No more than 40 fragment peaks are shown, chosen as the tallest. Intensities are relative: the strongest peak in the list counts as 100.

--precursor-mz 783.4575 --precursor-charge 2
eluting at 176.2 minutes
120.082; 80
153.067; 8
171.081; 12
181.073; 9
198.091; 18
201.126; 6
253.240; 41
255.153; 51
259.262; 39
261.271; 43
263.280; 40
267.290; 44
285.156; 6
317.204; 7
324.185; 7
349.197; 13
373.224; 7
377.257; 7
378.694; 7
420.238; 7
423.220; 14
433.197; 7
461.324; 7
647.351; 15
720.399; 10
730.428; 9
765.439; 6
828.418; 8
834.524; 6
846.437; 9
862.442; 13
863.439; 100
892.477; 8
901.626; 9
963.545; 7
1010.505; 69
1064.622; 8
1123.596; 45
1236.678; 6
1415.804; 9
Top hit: [TMTpro]-DINTDFLLVVL (prob. 0.95)
Mods: a TMTpro tag on the N-terminus
Precursor mass error: -2.1 ppm
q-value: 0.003
Observed mass: 1564.900 Da
Specificity: one end was not made by the enzyme
Stretches of unproven order: I2-D5, V9-L11
Ions assigned:
- 120.08: imm. F
- 420.24: b1
- 863.44: b5
- 1010.51: b6
- 1123.60: b7
- 1236.68: b8

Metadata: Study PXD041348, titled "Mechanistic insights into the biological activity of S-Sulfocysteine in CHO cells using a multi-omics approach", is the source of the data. The sample derives from Cricetulus griseus. Sample details: run type: fraction series; strain: CHO-K1 GS; material: cells; extract: tryptic peptides, high pH reversed-phase fraction; fraction: fraction 3. Protein cleavage by trypsin. Spectra were acquired on timsTOF Pro.